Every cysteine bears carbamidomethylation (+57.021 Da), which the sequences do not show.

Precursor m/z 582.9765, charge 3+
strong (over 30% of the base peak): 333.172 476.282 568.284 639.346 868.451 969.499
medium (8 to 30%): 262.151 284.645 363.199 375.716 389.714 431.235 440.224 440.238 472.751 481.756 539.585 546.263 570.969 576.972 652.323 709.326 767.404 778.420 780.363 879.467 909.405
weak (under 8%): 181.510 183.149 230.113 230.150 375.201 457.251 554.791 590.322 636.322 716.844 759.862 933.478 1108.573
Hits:
1. RPADQPLTTQYLTSR: 0.99
Modifications: none
Chemical formula: C75H123N23O25
Calculated mass: 1745.9060 Da
Precursor error: +0.9 ppm
Explained intensity: 75%
Species: Chlamydomonas reinhardtii
Precursor neutral mass: 1745.908 Da
Stretches of unproven order: R1-D4, S14-R15
Peak annotations: 230.11: internal-TQ, 262.15: y2, 284.65: b5²⁺, 333.17: b6²⁺, 363.20: y3, 375.20: y6-H2O²⁺, 389.71: b7²⁺, 431.24: b8-H2O²⁺, 440.22: b4, 440.24: b8²⁺, 476.28: y4, 481.76: b9-H2O²⁺, 554.79: b10²⁺, 568.28: b5, 576.97: precursor-H2O³⁺, 590.32: y10²⁺, 636.32: b11²⁺, 639.35: y5, 767.40: y6, 778.42: b7, 868.45: y7, 879.47: b8, 969.50: y8, 1108.57: b10

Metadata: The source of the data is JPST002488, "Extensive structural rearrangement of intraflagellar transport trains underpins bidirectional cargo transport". The sample comes from Chlamydomonas reinhardtii. The sample: strain: CC-4422 (dhc1b-3, mt+); genotype: dhc1b-3 temperature-sensitive dynein-2 heavy chain mutant; material: cilia; treatment: 34 °C for 10 hours, in situ DSSO cross-linking; medium: Tris-acetate-phosphate (TAP); extract: DSSO cross-linked peptides, size exclusion chromatography fraction; fraction: SEC B12. The digestion used trypsin. Which instrument? Orbitrap Eclipse.